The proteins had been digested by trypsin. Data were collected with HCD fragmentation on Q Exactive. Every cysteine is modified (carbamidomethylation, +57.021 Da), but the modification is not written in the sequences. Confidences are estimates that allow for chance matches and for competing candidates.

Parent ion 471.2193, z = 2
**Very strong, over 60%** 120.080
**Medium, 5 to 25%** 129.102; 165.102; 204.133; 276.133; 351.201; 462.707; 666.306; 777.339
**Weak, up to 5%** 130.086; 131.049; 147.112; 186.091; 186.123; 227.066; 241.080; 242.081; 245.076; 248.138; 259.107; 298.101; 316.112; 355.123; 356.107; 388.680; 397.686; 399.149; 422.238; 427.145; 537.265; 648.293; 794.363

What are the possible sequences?
- FQEDAFGK (99%)

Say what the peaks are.
120.080 is imm. F; 666.306 is y6; 204.133 is y2; 276.133 is b2; 462.707 is p-NH3^2; 129.102 is y1-H2O; 777.339 is y7-NH3; 351.201 is y3; 147.112 is y1; 537.265 is y5; 422.238 is y4; 259.107 is b2-NH3; 794.363 is y7; 130.086 is y1-NH3; 245.076 is int. ED; 186.123 is y2-H2O; 648.293 is y6-H2O; 316.112 is int. EDA; 388.680 is y7-H2O^2; 397.686 is y7^2; 227.066 is int. ED-H2O; 298.101 is int. EDA-H2O; 248.138 is a2

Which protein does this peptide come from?
SWI/SNF complex subunit SMARCC1 (SMARCC1, Q92922), residues 87 to 94.

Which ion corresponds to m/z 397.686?
Peak at m/z 397.686, assigned y7^2: the last 7 residues (QEDAFGK), charge 2+.

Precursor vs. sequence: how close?
The theoretical value, m/z 471.2218, yields a relative error of -5.3 ppm.